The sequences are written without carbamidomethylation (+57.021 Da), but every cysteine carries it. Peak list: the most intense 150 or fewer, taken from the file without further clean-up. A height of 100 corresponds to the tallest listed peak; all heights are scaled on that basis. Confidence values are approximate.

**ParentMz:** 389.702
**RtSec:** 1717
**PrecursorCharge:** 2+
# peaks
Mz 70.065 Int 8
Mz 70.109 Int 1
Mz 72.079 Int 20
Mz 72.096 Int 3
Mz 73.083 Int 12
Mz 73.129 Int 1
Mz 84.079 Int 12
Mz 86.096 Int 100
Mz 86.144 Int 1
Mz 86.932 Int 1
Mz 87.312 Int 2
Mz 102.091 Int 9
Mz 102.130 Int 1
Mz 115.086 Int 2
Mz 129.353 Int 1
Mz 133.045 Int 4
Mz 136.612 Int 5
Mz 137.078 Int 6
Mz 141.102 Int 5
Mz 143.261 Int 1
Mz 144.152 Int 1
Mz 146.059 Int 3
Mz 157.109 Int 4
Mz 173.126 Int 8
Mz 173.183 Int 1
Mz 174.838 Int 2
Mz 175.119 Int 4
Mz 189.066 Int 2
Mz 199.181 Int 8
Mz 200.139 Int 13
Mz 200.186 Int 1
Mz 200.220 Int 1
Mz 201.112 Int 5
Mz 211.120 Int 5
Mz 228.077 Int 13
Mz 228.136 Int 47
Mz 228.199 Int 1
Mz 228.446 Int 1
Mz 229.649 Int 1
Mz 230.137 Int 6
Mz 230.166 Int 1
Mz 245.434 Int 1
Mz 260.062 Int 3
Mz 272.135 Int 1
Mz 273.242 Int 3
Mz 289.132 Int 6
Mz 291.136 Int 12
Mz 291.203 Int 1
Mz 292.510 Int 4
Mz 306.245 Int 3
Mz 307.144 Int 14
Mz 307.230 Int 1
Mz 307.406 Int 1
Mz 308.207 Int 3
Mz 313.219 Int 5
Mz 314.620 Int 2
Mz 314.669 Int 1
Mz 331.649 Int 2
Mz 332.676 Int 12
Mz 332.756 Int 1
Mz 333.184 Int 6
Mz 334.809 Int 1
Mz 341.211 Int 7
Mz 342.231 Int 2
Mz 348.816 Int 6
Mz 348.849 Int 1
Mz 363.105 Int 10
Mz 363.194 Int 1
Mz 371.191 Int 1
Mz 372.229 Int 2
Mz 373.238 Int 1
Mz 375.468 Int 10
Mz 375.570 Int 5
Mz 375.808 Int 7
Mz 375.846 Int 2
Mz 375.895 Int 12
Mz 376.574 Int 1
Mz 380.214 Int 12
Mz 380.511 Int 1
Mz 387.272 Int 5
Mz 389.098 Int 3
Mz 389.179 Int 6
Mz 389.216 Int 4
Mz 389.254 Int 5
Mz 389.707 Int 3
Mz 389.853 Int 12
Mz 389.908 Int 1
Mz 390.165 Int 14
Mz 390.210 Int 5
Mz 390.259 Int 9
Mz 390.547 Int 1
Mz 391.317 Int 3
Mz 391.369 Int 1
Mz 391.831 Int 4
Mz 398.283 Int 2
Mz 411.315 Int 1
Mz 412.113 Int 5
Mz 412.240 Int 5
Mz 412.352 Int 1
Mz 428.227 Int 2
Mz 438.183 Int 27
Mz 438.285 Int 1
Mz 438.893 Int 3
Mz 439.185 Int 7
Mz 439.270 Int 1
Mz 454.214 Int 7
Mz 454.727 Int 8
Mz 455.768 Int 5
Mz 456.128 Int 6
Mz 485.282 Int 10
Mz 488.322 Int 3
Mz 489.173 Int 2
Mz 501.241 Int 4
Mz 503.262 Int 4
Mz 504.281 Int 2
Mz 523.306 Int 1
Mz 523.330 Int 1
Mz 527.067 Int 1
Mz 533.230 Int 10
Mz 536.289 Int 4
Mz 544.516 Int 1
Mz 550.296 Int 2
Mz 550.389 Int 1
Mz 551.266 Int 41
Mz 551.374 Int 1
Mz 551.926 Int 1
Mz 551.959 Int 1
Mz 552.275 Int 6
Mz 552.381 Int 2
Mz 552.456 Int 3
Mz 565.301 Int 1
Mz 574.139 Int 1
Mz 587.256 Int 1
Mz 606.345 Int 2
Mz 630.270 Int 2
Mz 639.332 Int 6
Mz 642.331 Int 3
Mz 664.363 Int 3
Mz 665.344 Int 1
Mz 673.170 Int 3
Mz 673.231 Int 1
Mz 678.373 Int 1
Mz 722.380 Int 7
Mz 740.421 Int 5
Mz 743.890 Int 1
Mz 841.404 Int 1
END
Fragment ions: 307.14 y2, 438.18 y3, 551.27 y4, 664.36 y5, 332.68 y5++, 228.14 b3, 289.13 y2-H2O, 200.14 a3, 84.08 imm(K-NH3), 86.10 imm(L/I), 439.19 y3 13C
Peptide call: GGIIMCK
Confidence: toss-up
Neutral mass: 777.389 Da

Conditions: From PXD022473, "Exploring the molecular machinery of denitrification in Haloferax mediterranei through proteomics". The biological source of the sample is Haloferax mediterranei ATCC 33500. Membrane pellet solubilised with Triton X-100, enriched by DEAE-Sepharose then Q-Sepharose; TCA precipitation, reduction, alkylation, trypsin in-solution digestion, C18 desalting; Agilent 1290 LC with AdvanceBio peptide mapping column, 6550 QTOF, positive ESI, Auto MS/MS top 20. The sample: strain: R-4 (ATCC 33500); material: membrane fraction (detergent micelles); genotype: wild type; treatment: anaerobic with 50 mM nitrate (denitrifying); time: 6 days anaerobic incubation; medium: 20% salt water with 0.5% yeast extract; extract: Triton X-100 solubilised membrane proteins; method: reversed-phase peptide LC, positive ESI QTOF, Auto MS/MS. Digest: trypsin. The fragments were produced by CID.